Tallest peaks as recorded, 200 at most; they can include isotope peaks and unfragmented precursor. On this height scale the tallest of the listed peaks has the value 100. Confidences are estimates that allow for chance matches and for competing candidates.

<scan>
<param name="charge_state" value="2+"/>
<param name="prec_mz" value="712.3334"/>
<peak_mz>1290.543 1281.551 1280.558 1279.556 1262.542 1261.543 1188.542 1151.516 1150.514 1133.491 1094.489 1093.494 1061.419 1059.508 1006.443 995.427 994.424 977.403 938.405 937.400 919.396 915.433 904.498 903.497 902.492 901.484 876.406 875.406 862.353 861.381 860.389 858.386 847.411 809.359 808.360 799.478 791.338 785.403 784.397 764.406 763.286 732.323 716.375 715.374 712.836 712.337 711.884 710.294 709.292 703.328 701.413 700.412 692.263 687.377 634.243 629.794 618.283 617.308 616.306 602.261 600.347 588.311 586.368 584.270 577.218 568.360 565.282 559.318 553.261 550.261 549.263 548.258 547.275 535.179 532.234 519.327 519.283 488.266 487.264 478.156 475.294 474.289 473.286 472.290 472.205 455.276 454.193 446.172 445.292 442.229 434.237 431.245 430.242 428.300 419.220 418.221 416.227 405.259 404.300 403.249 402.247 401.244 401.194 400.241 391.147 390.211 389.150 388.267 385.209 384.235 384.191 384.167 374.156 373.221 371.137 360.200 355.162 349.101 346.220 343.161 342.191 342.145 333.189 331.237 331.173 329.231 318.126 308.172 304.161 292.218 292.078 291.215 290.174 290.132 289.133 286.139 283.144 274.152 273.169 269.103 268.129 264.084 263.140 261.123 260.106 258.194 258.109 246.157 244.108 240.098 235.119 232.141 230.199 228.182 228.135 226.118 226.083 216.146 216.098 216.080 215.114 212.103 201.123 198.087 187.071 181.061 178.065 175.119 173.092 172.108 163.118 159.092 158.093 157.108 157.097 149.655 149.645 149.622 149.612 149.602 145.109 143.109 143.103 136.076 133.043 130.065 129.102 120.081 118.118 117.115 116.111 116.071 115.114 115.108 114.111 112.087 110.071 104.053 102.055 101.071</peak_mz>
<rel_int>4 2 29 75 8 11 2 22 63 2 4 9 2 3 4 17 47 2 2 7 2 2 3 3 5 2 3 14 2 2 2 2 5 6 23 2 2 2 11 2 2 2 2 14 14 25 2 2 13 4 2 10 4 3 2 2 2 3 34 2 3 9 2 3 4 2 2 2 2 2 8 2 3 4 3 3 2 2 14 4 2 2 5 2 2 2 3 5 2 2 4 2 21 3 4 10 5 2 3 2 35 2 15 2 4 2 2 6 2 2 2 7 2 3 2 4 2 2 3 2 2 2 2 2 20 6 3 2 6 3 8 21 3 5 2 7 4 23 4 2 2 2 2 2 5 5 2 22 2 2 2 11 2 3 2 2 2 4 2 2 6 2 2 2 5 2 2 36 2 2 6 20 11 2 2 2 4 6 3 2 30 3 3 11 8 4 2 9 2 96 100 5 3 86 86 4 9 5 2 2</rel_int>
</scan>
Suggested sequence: [iTRAQ4plex]-EGVGEVC[Carbamidomethyl]MWGR
Chance of being right: 99%
Could also be: nothing close
Modifications: an iTRAQ 4-plex tag on the N-terminus and carbamidomethylation on C7 | Precursor mass error: +1.2 ppm | Intensity explained: 70% | Order not fixed by the main ion series: none
Fragment annotation: 102.06 = imm(E) | 104.05 = imm(M) | 112.09 = imm(R-NH3) | 114.11 = reporter | 115.11 = reporter | 115.11 = reporter | 116.11 = reporter | 117.12 = reporter | 118.12 = reporter M+1 | 129.10 = internal GV-CO | 133.04 = imm(C(cam)) | 145.11 = intact tag | 157.10 = internal GV | 157.11 = y1-H2O | 158.09 = y1-NH3 | 159.09 = imm(W) | 175.12 = y1 | 187.07 = internal GE | 215.11 = y2-NH3 | 232.14 = y2 | 244.11 = internal WG | 246.16 = a1 | 260.11 = internal VC[Carbamidomethyl] | 264.08 = internal C[Carbamidomethyl]M-CO | 268.13 = internal VGE-H2O | 274.15 = b1 | 286.14 = internal VGE | 290.13 = internal MW-CO | 292.08 = internal C[Carbamidomethyl]M | 318.13 = internal MW | 331.17 = b2 | 343.16 = internal GVGE | 371.14 = internal EVC[Carbamidomethyl]-H2O | 385.21 = internal VGEV | 389.15 = internal EVC[Carbamidomethyl] | 391.15 = internal VC[Carbamidomethyl]M | 401.19 = y3-NH3 | 402.25 = a3 | 403.25 = a3 M+1 | 418.22 = y3 | 430.24 = b3 | 431.25 = b3 M+1 | 446.17 = internal GEVC[Carbamidomethyl] | 478.16 = internal C[Carbamidomethyl]MW | 487.26 = b4 | 488.27 = b4 M+1 | 532.23 = y4-NH3 | 535.18 = internal C[Carbamidomethyl]MWG | 549.26 = y4 | 550.26 = y4 M+1 | 588.31 = a5 | 616.31 = b5 | 617.31 = b5 M+1 | 687.38 = a6 | 692.26 = y5-NH3 | 703.33 = p-H2O++ | 709.29 = y5 | 710.29 = y5 M+1 | 712.34 = p++ | 712.84 = p++ M+1 | 715.37 = b6 | 716.38 = b6 M+1 | 791.34 = y6-NH3 | 808.36 = y6 | 809.36 = y6 M+1 | 847.41 = a7 | 875.41 = b7 | 876.41 = b7 M+1 | 919.40 = y7-H2O | 937.40 = y7 | 938.41 = y7 M+1 | 977.40 = y8-NH3 | 994.42 = y8 | 995.43 = y8 M+1 | 1006.44 = b8 | 1093.49 = y9 | 1094.49 = y9 M+1 | 1133.49 = y10-NH3 | 1150.51 = y10 | 1151.52 = y10 M+1

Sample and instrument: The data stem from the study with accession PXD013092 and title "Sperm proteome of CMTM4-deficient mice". The sample analysed here came from Mus musculus. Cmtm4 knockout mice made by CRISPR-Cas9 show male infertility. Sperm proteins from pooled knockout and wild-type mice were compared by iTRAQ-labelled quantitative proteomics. Experimental condition: material: sperm; itraq mix: Cmtm4 knockout and wild type. Cleaved with trypsin. For these measurements the instrument was Q Exactive.